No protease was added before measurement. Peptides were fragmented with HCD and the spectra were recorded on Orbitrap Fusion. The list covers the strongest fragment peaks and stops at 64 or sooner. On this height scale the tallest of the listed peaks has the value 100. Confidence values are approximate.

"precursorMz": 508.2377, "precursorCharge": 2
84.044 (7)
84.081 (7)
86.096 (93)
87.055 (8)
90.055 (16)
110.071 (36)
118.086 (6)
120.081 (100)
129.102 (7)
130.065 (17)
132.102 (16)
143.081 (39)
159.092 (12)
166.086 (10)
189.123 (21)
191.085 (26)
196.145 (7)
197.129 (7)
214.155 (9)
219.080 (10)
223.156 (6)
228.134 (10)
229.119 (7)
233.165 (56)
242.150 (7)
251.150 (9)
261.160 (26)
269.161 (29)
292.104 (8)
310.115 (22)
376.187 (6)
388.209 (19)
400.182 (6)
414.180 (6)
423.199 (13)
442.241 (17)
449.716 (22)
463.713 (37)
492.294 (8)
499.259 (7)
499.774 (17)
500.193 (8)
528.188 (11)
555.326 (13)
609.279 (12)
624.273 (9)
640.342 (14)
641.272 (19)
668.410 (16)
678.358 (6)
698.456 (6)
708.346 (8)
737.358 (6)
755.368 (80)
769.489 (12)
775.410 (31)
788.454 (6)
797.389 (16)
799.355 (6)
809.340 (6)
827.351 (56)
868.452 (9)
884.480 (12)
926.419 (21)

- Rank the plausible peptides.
  SMGDHLWVA
Reliability: 0.95

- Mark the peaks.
  90.055 → y1
189.123 → y2
797.389 → y7
219.080 → b2
528.188 → b5
641.272 → b6
827.351 → b7
414.180 → b7++
926.419 → b8
463.713 → b8++
809.340 → b7-H2O
191.085 → a2
500.193 → a5
799.355 → a7
310.115 → internal-GDH
423.199 → internal-GDHL
86.096 → L/I immonium
110.071 → H immonium
159.092 → W immonium

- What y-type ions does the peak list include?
  y1, y2 and y7.

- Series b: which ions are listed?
  b2, b5, b6, b7 and b8.